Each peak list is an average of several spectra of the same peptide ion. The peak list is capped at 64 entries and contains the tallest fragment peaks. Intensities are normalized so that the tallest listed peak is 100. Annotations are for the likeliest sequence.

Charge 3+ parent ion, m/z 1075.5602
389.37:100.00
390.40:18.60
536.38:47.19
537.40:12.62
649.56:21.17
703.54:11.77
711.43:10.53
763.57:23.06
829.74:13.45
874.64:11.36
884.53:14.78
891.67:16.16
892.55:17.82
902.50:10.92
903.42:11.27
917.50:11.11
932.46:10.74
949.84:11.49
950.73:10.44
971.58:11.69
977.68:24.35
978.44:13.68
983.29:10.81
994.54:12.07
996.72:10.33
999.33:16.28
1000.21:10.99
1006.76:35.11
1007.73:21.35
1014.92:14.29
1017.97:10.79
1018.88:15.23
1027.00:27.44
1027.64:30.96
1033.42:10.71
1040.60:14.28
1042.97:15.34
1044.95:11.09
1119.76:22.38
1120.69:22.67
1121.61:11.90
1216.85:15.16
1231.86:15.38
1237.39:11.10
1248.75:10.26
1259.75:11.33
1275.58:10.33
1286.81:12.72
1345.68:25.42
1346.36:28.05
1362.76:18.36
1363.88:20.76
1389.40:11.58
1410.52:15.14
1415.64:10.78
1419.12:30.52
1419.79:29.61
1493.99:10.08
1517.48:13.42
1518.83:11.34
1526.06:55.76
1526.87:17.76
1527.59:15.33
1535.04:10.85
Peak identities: 389.37 y3, 536.38 y4, 649.56 y5, 763.57 y6, 891.67 y7, 1006.76 y8, 1119.76 y9, 1248.75 y10, 1362.76 y11, 1493.99 y12, 829.74 b7, 1419.79 b12, 932.46 b16++, 1231.86 b21++, 1419.12 b24++, 1526.06 b26++, 874.64 y7-NH3, 996.72 b9-H2O, 1345.68 b23++ or y11-NH3, 390.40 y3 iso1, 537.40 y4 iso1, 1007.73 y8 iso1
Candidates: {"DKPILYVNALYELQAMNELDQNLFTLR": "99%"}
Intensity explained: 48% | Bonds covered: 13 of 26 | Species: Plasmodium falciparum | Order not shown by the fragments: D1-V7, N8-E12, L13-A15, T25-L26

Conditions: The sample material stems from Plasmodium falciparum. The data were collected using CID fragmentation. Fragment m/z values are accurate only to about 0.5.